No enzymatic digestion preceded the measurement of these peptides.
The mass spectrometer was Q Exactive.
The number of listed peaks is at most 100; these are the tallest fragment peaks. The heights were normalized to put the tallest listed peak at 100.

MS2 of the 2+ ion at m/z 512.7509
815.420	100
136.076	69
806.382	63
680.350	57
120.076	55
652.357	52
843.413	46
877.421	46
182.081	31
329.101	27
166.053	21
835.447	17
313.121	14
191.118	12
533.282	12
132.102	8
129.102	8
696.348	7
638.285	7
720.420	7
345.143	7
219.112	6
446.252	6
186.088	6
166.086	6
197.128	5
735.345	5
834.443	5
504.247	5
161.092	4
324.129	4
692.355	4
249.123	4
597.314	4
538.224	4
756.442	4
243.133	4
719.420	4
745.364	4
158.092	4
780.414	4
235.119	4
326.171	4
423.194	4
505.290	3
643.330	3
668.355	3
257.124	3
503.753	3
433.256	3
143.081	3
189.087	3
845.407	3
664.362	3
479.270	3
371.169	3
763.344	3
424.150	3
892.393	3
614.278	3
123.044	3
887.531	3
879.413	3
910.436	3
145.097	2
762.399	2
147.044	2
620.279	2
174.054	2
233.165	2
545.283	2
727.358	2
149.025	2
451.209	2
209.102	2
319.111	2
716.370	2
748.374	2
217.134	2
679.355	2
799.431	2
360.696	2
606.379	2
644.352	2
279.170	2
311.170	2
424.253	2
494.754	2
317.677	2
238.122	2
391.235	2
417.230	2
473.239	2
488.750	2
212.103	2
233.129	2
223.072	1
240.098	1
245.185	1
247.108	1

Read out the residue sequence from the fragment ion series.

The precursor appears at m/z 512.7509 with charge 2+; its neutral mass is 1023.487 Da.

y series, C-terminal residue first, counted from water plus a proton (19.018):
y1 182.081: +163.063 = Y
y2 345.143: +163.062 = Y
y? 735.345: +390.202 = an unread stretch
y? 806.382: +71.037 = A
y? 877.421: +71.039 = A
Gap between the last y ion and the whole peptide (MH+): 147.07 = F

With a proton (1.007) as the starting point, the b ladder from the N-terminus reads:
b2 219.112: +218.105 = tentatively A + F, order unknown
b4 446.252: +227.140 = tentatively A + R, or L/I + N, or Q + V, order unknown
b5 533.282: +87.030 = S
b6 680.350: +147.068 = F
b7 843.413: +163.063 = Y
What remains between the final b ion and the whole peptide (MH+, less water)? 163.07 = Y

Given the precursor mass, the b ion at 446.252 and the y ion at 735.345 break bonds that are 156.10 apart: R

The match is FAARSFYY (calculated mass 1023.481 Da).

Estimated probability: 99%
Annotated peaks:
  136.076 imm Y
  143.081 AA internal
  182.081 y1
  191.118 a2
  219.112 b2
  345.143 y2
  446.252 b4
  505.290 a5
  533.282 b5
  652.357 a6
  680.350 b6
  735.345 y5
  806.382 y6
  815.420 a7
  843.413 b7
  877.421 y7